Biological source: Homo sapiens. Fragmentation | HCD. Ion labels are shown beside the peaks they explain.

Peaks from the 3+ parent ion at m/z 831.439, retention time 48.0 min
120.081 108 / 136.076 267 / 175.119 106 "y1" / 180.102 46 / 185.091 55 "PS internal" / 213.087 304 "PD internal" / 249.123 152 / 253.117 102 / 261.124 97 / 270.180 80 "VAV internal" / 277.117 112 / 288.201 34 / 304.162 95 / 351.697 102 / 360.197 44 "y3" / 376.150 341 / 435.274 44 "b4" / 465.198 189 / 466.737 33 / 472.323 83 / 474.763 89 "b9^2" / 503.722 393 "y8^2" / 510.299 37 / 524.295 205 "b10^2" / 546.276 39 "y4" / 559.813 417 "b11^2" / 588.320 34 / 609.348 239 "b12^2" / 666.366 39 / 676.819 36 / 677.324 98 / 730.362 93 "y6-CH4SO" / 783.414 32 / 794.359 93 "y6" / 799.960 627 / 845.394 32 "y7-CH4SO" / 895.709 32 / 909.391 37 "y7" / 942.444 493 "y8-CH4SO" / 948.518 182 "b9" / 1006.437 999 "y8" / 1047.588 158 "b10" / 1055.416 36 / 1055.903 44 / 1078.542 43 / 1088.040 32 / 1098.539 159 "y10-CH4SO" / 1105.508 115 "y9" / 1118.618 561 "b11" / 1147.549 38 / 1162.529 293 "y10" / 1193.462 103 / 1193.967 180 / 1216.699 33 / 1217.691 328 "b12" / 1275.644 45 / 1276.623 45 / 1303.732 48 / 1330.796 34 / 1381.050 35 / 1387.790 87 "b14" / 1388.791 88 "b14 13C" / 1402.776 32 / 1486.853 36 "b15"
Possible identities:
  LLAHPSITDVAVIGVPDM[+15.9949]TWGQR [0.99]
PTMs: oxidation on M18
Chemical formula: C111H178N30O33S
Intensity explained: 63%
Bond coverage: 13 of 22
Observed mass: 2491.295 Da
Residues the ladder does not order: L1-H4, P5-D9, M18-T19, G21-Q22